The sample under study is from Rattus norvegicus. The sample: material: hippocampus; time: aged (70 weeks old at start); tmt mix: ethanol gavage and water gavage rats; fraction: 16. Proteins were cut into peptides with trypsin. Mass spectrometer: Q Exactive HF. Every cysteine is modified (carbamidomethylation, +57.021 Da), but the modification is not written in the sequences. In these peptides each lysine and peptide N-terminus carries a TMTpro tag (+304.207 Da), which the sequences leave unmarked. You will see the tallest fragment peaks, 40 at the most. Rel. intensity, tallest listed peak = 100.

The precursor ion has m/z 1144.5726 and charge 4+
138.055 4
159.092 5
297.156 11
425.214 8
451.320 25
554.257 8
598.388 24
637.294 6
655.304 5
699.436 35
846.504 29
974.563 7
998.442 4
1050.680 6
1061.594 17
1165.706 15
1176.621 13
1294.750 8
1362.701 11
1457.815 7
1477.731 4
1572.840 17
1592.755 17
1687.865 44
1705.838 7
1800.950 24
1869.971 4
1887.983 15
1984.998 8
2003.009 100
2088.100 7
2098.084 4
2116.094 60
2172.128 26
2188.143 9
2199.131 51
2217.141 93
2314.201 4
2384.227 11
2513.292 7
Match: EALKDEYDDLSDLTPAQQETLNDWDSQFTFK
Estimated confidence: 0.99
Mods: only the fixed ones | Intensity explained: 89% | Cleavages seen: 22 of 30 | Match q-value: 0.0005 | Organism: Rattus norvegicus | Neutral mass: 4574.261 Da | Order not fixed by the main ion series: E1-K4, A16-Q17, Q18-N22
Peak labels: 451.320 = y1; 598.388 = y2; 699.436 = y3; 846.504 = y4; 974.563 = y5; 1061.594 = y6; 1176.621 = y7; 1362.701 = y8; 1477.731 = y9; 1050.680 = b4; 1165.706 = b5; 1294.750 = b6; 1457.815 = b7; 1572.840 = b8; 1687.865 = b9; 1800.950 = b10; 1887.983 = b11; 2003.009 = b12; 2116.094 = b13; 2217.141 = b14; 2314.201 = b15; 2513.292 = b17; 1869.971 = b11-18; 1984.998 = b12-18; 2098.084 = b13-18; 2199.131 = b14-18; 2088.100 = a13; 297.156 = internal-PAQ; 425.214 = internal-PAQQ; 554.257 = internal-PAQQE; 655.304 = internal-PAQQET; 159.092 = imm. W